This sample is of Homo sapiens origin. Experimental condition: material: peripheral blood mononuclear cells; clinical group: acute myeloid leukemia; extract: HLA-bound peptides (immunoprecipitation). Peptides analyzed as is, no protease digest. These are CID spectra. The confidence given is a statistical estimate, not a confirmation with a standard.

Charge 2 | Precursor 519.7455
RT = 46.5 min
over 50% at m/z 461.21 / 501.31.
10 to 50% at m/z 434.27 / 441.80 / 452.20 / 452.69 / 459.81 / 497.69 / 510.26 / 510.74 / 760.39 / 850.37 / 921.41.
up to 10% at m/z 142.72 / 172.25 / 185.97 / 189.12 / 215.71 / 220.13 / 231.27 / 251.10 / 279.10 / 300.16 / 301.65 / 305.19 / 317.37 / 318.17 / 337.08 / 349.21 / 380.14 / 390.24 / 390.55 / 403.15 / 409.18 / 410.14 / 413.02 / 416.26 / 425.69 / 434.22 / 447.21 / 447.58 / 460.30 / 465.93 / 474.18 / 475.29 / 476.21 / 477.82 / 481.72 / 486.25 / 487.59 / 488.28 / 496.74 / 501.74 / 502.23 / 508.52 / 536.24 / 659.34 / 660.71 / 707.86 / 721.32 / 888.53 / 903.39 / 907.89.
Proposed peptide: DYTRNAEAV
Conf.: 99%
Competing matches: none
Modifications: none
Calculated monoisotopic mass: 1037.4778 Da
Intensity explained: 47%
Bonds covered: 6 of 8
Protein: Protein flightless-1 homolog (FLII, Q13045)
Taxon: Homo sapiens
Observed mass: 1037.476 Da
Peak identities: a2 251.10; b2 279.10; y3-H2O 300.16; y3 318.17; b3 380.14; b7++ 425.69; b8-H2O++ 452.20; b8-NH3++ 452.69; b8++ 461.21; precursor-H2O++ 510.74; b4 536.24; y6 659.34; b6 721.32; y7 760.39; b7 850.37; b8-H2O 903.39; b8 921.41